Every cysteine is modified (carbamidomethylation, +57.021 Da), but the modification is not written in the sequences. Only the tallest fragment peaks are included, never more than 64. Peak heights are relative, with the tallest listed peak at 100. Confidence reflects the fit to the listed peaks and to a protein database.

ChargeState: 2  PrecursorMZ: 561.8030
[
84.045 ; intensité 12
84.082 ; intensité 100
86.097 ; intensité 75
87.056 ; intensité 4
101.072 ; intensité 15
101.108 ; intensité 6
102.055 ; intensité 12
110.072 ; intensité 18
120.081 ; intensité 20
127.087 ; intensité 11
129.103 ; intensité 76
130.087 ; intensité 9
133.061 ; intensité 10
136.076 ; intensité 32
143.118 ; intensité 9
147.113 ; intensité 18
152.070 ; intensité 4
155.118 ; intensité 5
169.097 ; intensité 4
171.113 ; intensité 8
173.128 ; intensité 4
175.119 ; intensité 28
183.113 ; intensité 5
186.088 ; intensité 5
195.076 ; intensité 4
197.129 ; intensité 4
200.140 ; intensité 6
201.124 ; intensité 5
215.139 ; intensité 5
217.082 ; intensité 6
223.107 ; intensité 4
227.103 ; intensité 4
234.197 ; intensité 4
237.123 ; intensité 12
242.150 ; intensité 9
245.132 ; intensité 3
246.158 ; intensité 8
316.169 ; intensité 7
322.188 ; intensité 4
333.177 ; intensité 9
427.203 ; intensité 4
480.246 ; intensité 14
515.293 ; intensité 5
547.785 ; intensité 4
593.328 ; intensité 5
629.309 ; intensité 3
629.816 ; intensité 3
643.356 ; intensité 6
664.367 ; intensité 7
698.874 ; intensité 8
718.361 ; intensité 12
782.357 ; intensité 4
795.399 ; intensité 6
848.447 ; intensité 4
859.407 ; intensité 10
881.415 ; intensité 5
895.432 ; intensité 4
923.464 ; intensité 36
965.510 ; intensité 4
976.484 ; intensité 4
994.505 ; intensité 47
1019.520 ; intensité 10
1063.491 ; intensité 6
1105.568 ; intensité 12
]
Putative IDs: {"KAGAMALFGEK": "99%"}
Monoisotopic mass: 1121.5903 Da
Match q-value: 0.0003
Source protein: Alanine--tRNA ligase (alaS, A0A7H8UDQ4)
Annotation: 147.113 [y1] | 333.177 [y3] | 480.246 [y4] | 593.328 [y5] | 664.367 [y6] | 795.399 [y7] | 923.464 [y9] | 994.505 [y10] | 200.140 [b2] | 643.356 [b7] | 322.188 [b7(2+)] | 976.484 [b10] | 129.103 [y1-H2O] | 130.087 [y1-NH3] | 183.113 [b2-NH3] | 101.108 [a1] | 316.169 [int. MAL] | 84.045 [imm E-H2O] | 84.082 [imm K-NH3] | 86.097 [imm L/I] | 102.055 [imm E] | 120.081 [imm F]

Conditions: The sample analysed here came from Enterobacter cloacae. Sample conditions: strain: ATCC 23355; material: cell lysate; extract: streptavidin enrichment of click-labelled proteins. The proteins underwent trypsin digestion. Instrument: Q Exactive Plus. The software merged each recognised isotope cluster into one peak at charge 1.